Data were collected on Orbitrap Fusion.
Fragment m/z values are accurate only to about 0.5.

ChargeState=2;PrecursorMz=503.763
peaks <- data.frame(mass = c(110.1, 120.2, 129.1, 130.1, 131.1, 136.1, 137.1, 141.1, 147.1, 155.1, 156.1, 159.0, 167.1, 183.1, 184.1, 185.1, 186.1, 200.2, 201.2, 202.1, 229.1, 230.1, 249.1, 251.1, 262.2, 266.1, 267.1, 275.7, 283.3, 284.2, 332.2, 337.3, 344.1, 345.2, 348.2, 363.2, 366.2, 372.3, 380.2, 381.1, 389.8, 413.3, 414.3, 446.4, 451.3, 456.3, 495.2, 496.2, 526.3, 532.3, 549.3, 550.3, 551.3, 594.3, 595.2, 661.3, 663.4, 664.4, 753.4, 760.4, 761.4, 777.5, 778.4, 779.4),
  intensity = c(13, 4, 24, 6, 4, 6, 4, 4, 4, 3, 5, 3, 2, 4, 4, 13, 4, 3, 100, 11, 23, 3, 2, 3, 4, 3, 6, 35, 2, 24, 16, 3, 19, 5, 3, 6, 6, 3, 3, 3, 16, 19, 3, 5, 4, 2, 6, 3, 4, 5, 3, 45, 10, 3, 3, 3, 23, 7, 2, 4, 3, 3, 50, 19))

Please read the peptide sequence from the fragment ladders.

Precursor neutral mass is 1005.511 Da (m/z 503.763, charge state 2+).

y series (read from the C-terminus; start 19.018, water plus a proton):
y? 185.1: +166.1 = an unread stretch
y? 284.2: +99.1 = V
y? 413.3: +129.1 = E
y? 550.3: +137.0 = H
y? 663.4: +113.1 = L/I
y? 778.4: +115.0 = D
Mass difference, last y ion to MH+: 228.1 = a gap consistent with D + L/I, or E + V, or M + P, or N + N

b ions, from the N-terminus, starting at a proton (1.007):
b2 229.1: +228.1 = a gap consistent with D + L/I, or E + V, or M + P, or N + N
b3 344.1: +115.0 = D
b5 594.3: +250.2 = a gap consistent with H + L/I, or S + Y
Beyond the last b ion, up to the whole peptide (MH+, less water): 394.2 = an unread stretch

Result: (228.1 Da)DLHEV(166.1 Da), incomplete where a mass is shown. L = Leu or Ile.

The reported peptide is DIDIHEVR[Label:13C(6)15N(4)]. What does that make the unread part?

Gap 228.1 -> DI (228.111)
Gap 166.1 -> R[Label:13C(6)15N(4)] (166.109)
The whole peptide comes to 1005.512 Da, against 1005.511 measured.

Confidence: 0.99
Marked peaks:
110.1: imm H
185.1: y1
201.2: a2
229.1: b2
275.7: y4^2+
284.2: y2
332.2: y5^2+
344.1: b3
389.8: y6^2+
413.3: y3
414.3: y3 iso1
532.3: y4-H2O
550.3: y4
551.3: y4 iso1
594.3: b5
663.4: y5
664.4: y5 iso1
760.4: y6-H2O
778.4: y6
779.4: y6 iso1